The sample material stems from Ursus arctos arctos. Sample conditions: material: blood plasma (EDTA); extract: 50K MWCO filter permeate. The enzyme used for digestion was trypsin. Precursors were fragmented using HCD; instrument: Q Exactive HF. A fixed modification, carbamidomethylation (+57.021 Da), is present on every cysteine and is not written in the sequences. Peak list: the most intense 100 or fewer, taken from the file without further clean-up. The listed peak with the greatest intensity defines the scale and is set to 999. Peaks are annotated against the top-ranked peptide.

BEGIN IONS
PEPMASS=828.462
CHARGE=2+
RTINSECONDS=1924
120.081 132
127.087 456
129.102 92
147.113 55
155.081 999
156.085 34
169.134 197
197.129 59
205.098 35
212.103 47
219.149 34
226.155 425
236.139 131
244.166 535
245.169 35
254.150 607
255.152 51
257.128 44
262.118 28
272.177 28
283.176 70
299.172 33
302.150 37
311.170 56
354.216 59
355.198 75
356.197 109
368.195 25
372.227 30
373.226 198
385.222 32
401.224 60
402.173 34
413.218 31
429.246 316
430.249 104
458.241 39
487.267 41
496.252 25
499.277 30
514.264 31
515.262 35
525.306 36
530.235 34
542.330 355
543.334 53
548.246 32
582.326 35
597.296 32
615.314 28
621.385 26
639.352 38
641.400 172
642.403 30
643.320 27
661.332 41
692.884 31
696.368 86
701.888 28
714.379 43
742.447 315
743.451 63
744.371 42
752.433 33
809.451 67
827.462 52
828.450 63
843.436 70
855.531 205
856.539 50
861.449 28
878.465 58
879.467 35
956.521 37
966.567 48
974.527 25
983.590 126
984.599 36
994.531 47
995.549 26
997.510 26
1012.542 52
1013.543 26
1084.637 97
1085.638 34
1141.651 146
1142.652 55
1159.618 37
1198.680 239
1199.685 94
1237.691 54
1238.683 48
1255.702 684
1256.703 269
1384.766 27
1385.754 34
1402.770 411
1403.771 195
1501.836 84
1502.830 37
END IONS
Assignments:
- 147.113: y1 +K
- 542.330: y10 2+
- 1198.680: y11 +D
- 1255.702: y12 +G
- 1402.770: y13 +F
- 701.888: y13 2+
- 254.150: b2 +[Delta:H(2)C(2)]-LN
- 458.241: b4 +FG
- 129.102: y1-H2O
- 1237.691: y12-H2O
- 1384.766: y13-H2O
- 1385.754: y13-NH3
- 692.884: y13-H2O 2+
- 236.139: b2-H2O
- 226.155: a2
- 373.226: a3
- 430.249: a4
- 120.081: immonium F
- 255.152: b2 isotope
- 1199.685: y11 isotope
- 1256.703: y12 isotope
- 1403.771: y13 isotope
Match: [Delta:H(2)C(2)]-LNFGDDIPSALRIAK
Est. probability: 0.30